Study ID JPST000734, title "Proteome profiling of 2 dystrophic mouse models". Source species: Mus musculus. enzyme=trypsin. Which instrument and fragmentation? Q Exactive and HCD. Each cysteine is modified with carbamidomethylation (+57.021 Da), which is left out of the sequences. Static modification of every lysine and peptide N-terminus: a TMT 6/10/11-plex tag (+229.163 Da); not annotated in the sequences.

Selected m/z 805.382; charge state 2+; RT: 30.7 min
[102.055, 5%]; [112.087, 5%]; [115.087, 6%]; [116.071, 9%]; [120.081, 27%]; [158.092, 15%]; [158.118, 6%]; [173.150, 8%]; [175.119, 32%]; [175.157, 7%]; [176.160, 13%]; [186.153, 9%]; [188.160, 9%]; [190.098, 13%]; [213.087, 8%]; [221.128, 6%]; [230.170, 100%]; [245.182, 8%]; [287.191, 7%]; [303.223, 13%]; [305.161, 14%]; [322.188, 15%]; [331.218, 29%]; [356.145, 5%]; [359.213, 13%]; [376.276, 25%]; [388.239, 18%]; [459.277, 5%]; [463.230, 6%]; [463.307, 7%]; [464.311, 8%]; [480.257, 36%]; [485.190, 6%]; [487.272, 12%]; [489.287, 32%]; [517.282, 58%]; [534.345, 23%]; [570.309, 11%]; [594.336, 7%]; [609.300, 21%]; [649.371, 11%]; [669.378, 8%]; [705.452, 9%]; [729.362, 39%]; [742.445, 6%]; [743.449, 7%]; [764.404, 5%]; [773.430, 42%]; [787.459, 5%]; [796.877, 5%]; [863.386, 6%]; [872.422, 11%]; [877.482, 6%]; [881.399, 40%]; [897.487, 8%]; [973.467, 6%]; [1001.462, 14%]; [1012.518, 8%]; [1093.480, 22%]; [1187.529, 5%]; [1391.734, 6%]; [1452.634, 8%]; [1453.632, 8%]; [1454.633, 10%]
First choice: TGEPDE[+14.0157]EEGTFR
Est. probability: 85%
Could also be: none
PTMs: methylation on E6; Calculated monoisotopic mass: 1608.7470 Da; Share of listed intensity explained: 62%; Bond coverage: 10 of 11; From protein: Phospholemman (Fxyd1, Q9Z239); Organism: Mus musculus; Precursor neutral mass: 1608.749 Da; Residues whose order the peaks leave open: P4-D5
What each peak is:
[102.055, 5%] (Imm-E); [112.087, 5%] (Imm-R-NH3); [115.087, 6%] (?); [116.071, 9%] (?); [120.081, 27%] (Imm-F); [158.092, 15%] (y1-NH3+); [158.118, 6%] (?); [173.150, 8%] (?); [175.119, 32%] (y1+); [175.157, 7%] (?); [176.160, 13%] (?); [186.153, 9%] (?); [188.160, 9%] (?); [190.098, 13%] (?); [213.087, 8%] (PD internal); [221.128, 6%] (?); [230.170, 100%] (whole tag); [245.182, 8%] (?); [287.191, 7%] (?); [303.223, 13%] (a1+); [305.161, 14%] (y2-NH3+); [322.188, 15%] (y2+); [331.218, 29%] (b1+); [356.145, 5%] (PDE[+14.0157] internal); [359.213, 13%] (?); [376.276, 25%] (?); [388.239, 18%] (b2+); [459.277, 5%] (?); [463.230, 6%] (y4-NH3+); [463.307, 7%] (?); [464.311, 8%] (?); [480.257, 36%] (y4+); [485.190, 6%] (EPDE[+14.0157] internal); [487.272, 12%] (?); [489.287, 32%] (a3+); [517.282, 58%] (b3+); [534.345, 23%] (?); [570.309, 11%] (?); [594.336, 7%] (?); [609.300, 21%] (y5+); [649.371, 11%] (?); [669.378, 8%] (?); [705.452, 9%] (?); [729.362, 39%] (b5+); [742.445, 6%] (?); [743.449, 7%] (?); [764.404, 5%] (?); [773.430, 42%] (?); [787.459, 5%] (?); [796.877, 5%] (?); [863.386, 6%] (y7-H2O+); [872.422, 11%] (b6+); [877.482, 6%] (?); [881.399, 40%] (y7+); [897.487, 8%] (?); [973.467, 6%] (a7+); [1001.462, 14%] (b7+); [1012.518, 8%] (?); [1093.480, 22%] (y9+); [1187.529, 5%] (b9+); [1391.734, 6%] (?); [1452.634, 8%] (?); [1453.632, 8%] (?); [1454.633, 10%] (?)